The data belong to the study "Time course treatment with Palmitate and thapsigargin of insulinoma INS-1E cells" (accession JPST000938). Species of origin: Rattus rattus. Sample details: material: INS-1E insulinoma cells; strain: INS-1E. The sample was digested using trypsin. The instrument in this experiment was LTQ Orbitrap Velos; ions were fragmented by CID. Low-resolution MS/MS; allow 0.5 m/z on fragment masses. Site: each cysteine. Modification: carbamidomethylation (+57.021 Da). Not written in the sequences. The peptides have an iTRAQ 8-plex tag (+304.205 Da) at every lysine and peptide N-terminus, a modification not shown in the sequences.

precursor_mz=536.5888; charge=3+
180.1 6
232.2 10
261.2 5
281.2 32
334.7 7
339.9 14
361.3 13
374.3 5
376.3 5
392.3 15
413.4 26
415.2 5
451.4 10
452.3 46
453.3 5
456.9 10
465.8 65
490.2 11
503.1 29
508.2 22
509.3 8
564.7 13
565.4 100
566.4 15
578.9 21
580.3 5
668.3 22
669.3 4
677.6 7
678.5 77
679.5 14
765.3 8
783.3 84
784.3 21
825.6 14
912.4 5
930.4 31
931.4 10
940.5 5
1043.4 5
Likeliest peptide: FILM(ox)DCM(ox)EGR
Confidence: confident
Modified residues: oxidation on M4 and oxidation on M7; Elemental formula: C60[13C]7H110N17[15N]O21S3; Calculated mass: 1606.7460 Da; Precursor mass error: -0.9 ppm; Share of listed intensity explained: 85%; Backbone bonds with an ion: 8 of 9; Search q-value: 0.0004; Protein: Ragulator complex protein LAMTOR2 (Lamtor2, A6J687); Position in protein: 71-80; Precursor neutral mass: 1606.745 Da; Stretches of unproven order: G9-R10
Identified fragments:
232.2: y2
334.7: y5 2+
339.9: b3 2+
361.3: y3
392.3: y6 2+
413.4: b4 2+
452.3: b1
453.3: b1 isotope
456.9: y7-H2O 2+
465.8: y7 2+
490.2: y4-H2O
508.2: y4
509.3: y4 isotope
565.4: b2
566.4: b2 isotope
578.9: y9 2+
668.3: y5
669.3: y5 isotope
678.5: b3
679.5: b3 isotope
765.3: y6-H2O
783.3: y6
784.3: y6 isotope
825.6: b4
912.4: y7-H2O
930.4: y7
931.4: y7 isotope
940.5: b5
1043.4: y8